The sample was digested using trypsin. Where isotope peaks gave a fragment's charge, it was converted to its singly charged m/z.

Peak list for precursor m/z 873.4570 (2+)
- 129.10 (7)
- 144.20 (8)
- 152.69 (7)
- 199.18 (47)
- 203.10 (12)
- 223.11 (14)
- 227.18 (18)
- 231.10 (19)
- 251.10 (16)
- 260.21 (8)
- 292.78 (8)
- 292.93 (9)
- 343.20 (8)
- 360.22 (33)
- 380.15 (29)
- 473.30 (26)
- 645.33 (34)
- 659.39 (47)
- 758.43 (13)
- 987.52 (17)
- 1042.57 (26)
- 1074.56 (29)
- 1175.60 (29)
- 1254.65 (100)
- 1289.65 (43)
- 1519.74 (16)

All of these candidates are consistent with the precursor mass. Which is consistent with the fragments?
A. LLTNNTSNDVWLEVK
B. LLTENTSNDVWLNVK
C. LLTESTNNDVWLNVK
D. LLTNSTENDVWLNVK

Candidate B, LLTENTSNDVWLNVK.

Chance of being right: 99%
Peak annotations:
y1-H2O 129.10
a2 199.18
internal-TE-CO 203.10
b2 227.18
internal-TE 231.10
y3-NH3 343.20
y3 360.22
y4 473.30
y11^2+ 645.33
y5 659.39
y8 987.52
y9 1074.56
y10 1175.60
y11 1289.65
y13 1519.74